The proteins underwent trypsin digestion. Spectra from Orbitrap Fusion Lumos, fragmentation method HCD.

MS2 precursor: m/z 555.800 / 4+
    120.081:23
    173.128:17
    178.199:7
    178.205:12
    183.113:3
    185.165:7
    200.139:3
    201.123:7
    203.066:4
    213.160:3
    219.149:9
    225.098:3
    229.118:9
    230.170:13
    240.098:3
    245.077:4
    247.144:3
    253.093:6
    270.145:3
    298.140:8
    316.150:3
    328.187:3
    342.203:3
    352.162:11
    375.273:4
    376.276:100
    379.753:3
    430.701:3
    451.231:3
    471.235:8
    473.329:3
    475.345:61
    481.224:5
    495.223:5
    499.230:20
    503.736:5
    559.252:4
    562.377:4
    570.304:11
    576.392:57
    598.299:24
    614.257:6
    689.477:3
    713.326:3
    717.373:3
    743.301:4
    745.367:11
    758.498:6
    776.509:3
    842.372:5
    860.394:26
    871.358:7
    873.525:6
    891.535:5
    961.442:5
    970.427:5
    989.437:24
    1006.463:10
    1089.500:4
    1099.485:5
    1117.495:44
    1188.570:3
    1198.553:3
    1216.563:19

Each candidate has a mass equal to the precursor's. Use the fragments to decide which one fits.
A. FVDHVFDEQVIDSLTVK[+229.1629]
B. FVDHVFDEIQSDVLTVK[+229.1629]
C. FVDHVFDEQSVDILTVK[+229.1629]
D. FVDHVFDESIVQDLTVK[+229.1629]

Option: A; peptide: FVDHVFDEQVIDSLTVK[+229.1629].

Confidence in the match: 0.99
Peak assignments:
120.081  imm(F)
173.128  int. SL-CO
183.113  int. SL-H2O
185.165  int. VI-CO
201.123  int. SL
203.066  int. DS
213.160  int. VI
219.149  a2
225.098  int. DH-CO
229.118  int. ID
230.170  whole tag
245.077  int. DE
247.144  b2
253.093  int. DH
298.140  int. IDS-H2O
316.150  int. IDS
328.187  int. VID
352.162  int. VDH
376.276  y1
379.753  y5-H2O²⁺
430.701  b7²⁺
451.231  int. VDHV
471.235  a4
475.345  y2
481.224  b4-H2O
495.223  b8²⁺
499.230  b4
559.252  b9²⁺
570.304  a5
576.392  y3
598.299  b5
689.477  y4
717.373  a6
745.367  b6
758.498  y5-H2O
776.509  y5
860.394  b7
873.525  y6-H2O
891.535  y6
961.442  a8
989.437  b8
1089.500  a9
1099.485  b9-H2O
1117.495  b9
1188.570  a10
1198.553  b10-H2O
1216.563  b10